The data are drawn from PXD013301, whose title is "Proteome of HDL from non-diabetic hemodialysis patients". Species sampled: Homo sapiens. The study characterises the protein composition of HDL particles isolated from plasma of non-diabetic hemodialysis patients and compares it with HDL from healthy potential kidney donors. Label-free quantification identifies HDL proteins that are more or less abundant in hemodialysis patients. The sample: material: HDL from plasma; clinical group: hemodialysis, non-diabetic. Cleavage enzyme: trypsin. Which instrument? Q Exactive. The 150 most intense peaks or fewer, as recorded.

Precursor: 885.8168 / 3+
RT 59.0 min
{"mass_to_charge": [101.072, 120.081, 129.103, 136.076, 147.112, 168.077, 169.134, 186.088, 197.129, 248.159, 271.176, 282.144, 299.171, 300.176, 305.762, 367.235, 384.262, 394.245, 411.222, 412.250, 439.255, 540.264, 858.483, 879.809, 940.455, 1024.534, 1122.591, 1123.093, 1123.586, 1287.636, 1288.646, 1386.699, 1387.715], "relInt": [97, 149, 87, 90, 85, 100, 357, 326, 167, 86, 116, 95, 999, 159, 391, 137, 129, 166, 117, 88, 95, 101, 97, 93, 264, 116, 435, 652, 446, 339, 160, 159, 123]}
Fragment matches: a1 101.072, F immonium 120.081, y1-H2O 129.103, Y immonium 136.076, y1 147.112, b2-H2O 168.077, internal PV-CO 169.134, b2 186.088, internal PV 197.129, y2 248.159, a3 271.176, b3-NH3 282.144, b3 299.171, b3+i 300.176, a4 384.262, b4-H2O 394.245, y3 411.222, b4 412.250, internal PVLE 439.255, y4 540.264, b15^2 858.483, p-H2O^3 879.809, y8 940.455, y17^2 1024.534, y19^2 1122.591, b20^2 1123.093, b20^2+i 1123.586, y11 1287.636, y11+i 1288.646, y12 1386.699
Call: QGLLPVLESFK(+57.02)VSFLSALEEYTK (prob. 0.45); or QGLLPVLE(+57.02)SFKVSFLSALEEYTK (prob. 0.30)
The site of the modification is ambiguous.
Neutral mass: 2654.429 Da